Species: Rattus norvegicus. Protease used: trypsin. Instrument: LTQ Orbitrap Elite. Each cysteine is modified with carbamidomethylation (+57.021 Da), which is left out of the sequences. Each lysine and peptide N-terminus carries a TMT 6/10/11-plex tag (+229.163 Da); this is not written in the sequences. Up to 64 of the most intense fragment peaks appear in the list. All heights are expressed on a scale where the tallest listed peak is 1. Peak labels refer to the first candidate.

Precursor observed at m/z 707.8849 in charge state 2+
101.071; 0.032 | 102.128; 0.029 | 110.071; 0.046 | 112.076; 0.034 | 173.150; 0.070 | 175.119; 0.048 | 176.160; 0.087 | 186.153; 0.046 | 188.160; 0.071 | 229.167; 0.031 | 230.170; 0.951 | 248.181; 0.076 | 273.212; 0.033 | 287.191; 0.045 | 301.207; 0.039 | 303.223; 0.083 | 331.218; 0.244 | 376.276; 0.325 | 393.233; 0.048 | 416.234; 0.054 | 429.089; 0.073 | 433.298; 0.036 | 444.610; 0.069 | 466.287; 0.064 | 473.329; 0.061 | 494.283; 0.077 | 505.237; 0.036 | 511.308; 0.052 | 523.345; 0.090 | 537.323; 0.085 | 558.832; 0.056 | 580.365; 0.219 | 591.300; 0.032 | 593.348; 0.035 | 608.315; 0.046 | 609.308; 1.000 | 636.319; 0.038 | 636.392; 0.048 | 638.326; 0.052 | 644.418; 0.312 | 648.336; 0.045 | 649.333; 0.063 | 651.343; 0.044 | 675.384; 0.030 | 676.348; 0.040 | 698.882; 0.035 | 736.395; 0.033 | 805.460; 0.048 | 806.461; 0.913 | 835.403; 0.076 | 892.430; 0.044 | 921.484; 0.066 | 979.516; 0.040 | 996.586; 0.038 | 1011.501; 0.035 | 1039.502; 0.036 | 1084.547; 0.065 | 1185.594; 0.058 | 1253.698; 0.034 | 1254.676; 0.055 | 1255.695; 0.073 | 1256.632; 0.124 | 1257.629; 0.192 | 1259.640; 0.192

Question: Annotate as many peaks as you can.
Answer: 230.17 tag ion, 303.22 a1, 331.22 b1, 376.28 y1, 466.29 a2, 494.28 b2, 523.35 y2, 580.37 y3, 591.30 b3-H2O, 609.31 b3, 698.88 precursor-H2O++, 806.46 y5, 835.40 b5, 892.43 b6, 921.48 y6, 1011.50 a7, 1039.50 b7, 1084.55 y7

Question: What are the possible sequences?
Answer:
- TYDPEGFK 99%

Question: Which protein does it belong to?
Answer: Diphosphoinositol polyphosphate phosphohydrolase 3-alpha (Nudt11, D3ZYH3), residues 10 to 17.

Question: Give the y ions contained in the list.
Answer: y1, y2, y3, y5, y6 and y7.